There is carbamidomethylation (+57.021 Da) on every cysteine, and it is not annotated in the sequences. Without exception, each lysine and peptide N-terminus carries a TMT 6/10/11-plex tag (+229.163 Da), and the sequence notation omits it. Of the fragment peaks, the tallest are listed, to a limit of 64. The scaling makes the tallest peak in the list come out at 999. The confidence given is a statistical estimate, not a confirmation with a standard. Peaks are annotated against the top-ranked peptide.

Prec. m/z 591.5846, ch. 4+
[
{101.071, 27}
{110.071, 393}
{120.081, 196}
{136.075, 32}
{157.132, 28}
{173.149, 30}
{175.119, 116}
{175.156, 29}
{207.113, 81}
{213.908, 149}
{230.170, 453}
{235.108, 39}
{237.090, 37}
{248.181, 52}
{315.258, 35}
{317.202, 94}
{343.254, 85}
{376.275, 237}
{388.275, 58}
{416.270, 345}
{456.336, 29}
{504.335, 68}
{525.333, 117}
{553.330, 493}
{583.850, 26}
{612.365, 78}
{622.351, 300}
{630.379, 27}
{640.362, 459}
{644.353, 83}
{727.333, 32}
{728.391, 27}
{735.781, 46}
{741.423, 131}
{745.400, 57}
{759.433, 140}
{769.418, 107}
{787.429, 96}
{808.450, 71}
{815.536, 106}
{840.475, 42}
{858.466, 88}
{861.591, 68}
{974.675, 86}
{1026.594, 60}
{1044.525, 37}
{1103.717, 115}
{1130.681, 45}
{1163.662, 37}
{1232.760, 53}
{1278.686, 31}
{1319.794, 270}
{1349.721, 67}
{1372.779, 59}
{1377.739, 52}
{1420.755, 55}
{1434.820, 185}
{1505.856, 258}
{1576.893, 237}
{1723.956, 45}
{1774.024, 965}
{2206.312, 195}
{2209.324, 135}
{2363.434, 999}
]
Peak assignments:
376.275 → y1 +K
504.335 → y2 +Q
861.591 → y3 +K
974.675 → y4 +L
1103.717 → y5 +E
1232.760 → y6 +E
1319.794 → y7 +S
1434.820 → y8 +D
1505.856 → y9 +A
1576.893 → y10 +A
1723.956 → y11 +F
317.202 → b1 +S
416.270 → b2 +V
553.330 → b3 +H
640.362 → b4 +S
787.429 → b5 +F
858.466 → b6 +A
1044.525 → b8 +AD
622.351 → b4-18
769.418 → b5-18
388.275 → a2
525.333 → a3
612.365 → a4
759.433 → a5
207.113 → internal-SF-28
235.108 → internal-SF
101.071 → imm(Q)
110.071 → imm(H)
120.081 → imm(F)
230.170 → tag ion
Top candidate: SVHSFAADSEELKQK, probability 99%
PTMs: only the fixed ones | Precursor mass error: -0.3 ppm | Matched intensity: 57% | Cleavages seen: 14 of 14 | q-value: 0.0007 | Source protein: FYVE, RhoGEF and PH domain-containing protein 4 (FGD4, Q96M96) | Residues: 716-730 | Taxon: Homo sapiens | Observed mass: 2362.309 Da

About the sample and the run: Sample: Homo sapiens. Experimental condition: material: esophageal biopsy; multiplexed: Barrett's esophagus, paired adjacent normal and non-Barrett's control biopsies. Enzymatic digestion was performed using trypsin. Tandem mass spectra were obtained on Q Exactive HF-X. The peak lists were processed by MaxQuant, which moves fragments of known charge to their 1+ m/z.